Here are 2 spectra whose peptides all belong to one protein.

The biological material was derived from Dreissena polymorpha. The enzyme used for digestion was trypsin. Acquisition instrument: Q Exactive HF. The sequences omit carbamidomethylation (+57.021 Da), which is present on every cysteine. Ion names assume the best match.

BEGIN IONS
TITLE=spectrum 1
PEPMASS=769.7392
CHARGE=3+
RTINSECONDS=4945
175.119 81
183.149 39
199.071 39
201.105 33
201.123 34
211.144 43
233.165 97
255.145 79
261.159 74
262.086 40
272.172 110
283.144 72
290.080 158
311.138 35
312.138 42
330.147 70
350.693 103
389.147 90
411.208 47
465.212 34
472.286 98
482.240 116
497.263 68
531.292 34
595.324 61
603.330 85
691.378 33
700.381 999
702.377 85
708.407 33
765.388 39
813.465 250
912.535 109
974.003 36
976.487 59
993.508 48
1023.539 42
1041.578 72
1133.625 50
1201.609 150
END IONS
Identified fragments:
mz,ion
175.12,y1+ +R
272.17,y2+ +P
472.29,y4+ +TV
603.33,y5+ +M
700.38,y6+ +P
350.69,y6++
813.47,y7+ +I
912.54,y8+ +V
1041.58,y9+ +E
1201.61,y10+ +C
311.14,b2+ +FY
482.24,b3+ +K(+43.01)
595.32,b4+ +L
708.41,b5+ +L
993.51,b8+ +NNG
497.26,b8++
255.15,y2-NH3+
465.21,b3-NH3+
691.38,b5-NH3+
976.49,b8-NH3+
283.14,a2+
183.15,int IP-CO
201.12,int TV
211.14,int IP
262.09,int CE-CO
290.08,int CE
312.14,int PMT-H2O
330.15,int PMT
389.15,int CEV
Sequences that fit:
1. FYK(+43.01)LLNNGLCEVIPMTVPR (highly likely)

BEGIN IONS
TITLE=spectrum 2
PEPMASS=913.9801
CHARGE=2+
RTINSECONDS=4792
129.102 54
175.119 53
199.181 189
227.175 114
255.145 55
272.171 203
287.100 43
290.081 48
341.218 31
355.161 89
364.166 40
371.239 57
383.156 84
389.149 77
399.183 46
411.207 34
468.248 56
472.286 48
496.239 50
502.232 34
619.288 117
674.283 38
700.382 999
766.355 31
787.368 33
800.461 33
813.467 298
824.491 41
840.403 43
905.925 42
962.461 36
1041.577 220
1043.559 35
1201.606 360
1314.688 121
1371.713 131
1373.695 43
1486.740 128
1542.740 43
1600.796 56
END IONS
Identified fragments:
mz,ion
175.12,y1+ +R
272.17,y2+ +P
371.24,y3+ +V
472.29,y4+ +T
700.38,y6+ +PM
813.47,y7+ +I
1041.58,y9+ +EV
1201.61,y10+ +C
1314.69,y11+ +L
1371.71,y12+ +G
1486.74,y13+ +N(+0.98)
1600.80,y14+ +N
227.18,b2+ +LL
341.22,b3+ +N
255.15,y2-NH3+
496.24,b5-NH3+
199.18,a2+
287.10,int NN(+0.98)G
290.08,int CE
389.15,int CEV
502.23,int LCEV
Sequences that fit:
1. LLNN(+0.98)GLCEVIPMTVPR (almost certain)

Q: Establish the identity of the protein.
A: Coronin (DPMN_178952, A0A9D4EDQ1).

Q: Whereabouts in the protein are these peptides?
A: FYKLLNNGLCEVIPMTVPR (334-352), LLNNGLCEVIPMTVPR (337-352).

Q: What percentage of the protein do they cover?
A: The peptides cover 19 of the 561 residues, i.e. 3%.